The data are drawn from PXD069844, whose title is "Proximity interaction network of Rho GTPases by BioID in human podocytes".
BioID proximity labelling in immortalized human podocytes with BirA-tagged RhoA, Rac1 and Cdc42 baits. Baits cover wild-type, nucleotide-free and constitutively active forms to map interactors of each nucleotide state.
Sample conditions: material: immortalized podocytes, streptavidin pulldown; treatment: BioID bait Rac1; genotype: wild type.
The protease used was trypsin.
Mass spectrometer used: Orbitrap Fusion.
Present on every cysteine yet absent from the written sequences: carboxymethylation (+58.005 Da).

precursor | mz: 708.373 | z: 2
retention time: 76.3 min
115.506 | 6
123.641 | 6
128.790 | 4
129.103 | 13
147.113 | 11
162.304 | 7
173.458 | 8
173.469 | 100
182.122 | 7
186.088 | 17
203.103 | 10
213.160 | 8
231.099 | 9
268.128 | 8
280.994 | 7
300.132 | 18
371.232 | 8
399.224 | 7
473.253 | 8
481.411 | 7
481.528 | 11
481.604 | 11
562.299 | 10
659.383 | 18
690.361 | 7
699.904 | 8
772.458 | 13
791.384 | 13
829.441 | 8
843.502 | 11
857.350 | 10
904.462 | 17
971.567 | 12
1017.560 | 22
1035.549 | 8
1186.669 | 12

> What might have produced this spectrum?
GQNVLLTEN(deam)AEVK, 0.85; or something unlisted, 0.15

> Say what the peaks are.
129.103 -> y1-H2O, 147.113 -> y1, 186.088 -> b2, 300.132 -> b3, 791.384 -> y7, 904.462 -> y8, 1017.560 -> y9

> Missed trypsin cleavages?
Missed cleavages: none.